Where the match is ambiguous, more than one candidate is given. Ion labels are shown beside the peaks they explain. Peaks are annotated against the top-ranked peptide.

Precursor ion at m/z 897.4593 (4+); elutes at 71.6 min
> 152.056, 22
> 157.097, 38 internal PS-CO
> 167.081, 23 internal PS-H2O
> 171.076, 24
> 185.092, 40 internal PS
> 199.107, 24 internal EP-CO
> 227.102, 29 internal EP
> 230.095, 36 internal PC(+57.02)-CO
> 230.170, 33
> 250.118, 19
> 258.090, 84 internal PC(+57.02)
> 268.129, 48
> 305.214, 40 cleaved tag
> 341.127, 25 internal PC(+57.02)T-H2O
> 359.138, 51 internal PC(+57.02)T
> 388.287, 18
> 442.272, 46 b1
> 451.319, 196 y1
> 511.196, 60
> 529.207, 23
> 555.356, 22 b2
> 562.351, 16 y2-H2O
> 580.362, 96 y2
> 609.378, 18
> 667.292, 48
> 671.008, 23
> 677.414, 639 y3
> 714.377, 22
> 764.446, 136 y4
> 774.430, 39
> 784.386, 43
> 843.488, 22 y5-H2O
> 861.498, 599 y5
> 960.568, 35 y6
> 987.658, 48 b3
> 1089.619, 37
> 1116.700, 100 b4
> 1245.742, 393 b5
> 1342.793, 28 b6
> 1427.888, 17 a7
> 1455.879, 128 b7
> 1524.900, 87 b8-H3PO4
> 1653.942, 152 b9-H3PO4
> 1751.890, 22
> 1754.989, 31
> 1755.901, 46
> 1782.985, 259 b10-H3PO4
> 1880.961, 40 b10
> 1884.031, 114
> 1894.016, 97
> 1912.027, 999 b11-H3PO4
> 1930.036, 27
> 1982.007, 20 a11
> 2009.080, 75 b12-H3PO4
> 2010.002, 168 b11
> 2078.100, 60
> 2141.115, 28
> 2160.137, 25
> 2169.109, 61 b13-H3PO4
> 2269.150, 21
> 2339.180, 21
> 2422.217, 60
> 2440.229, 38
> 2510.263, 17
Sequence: (+304.21)-HIK(+304.21)EEPLS(+79.97)EEEPC(+57.02)TSTAVPSPEK(+304.21) (high, 98%)
Mods: a TMTpro tag on the N-terminus, a TMTpro tag on K3, phosphorylation on S8, carbamidomethylation on C13 and a TMTpro tag on K23
Chemical formula: C134[13C]21H252N31[15N]6O54PS
Mass error: -0.4 ppm
Backbone bonds with an ion: 15 of 22
Protein match: Nucleolar protein 58 (Nop58, Q6DFW4)
Taxon: Mus musculus

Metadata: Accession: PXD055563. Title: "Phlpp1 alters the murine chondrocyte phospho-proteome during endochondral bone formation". The biological material was derived from Mus musculus. Digested with trypsin. MS instrument: Orbitrap Fusion Lumos.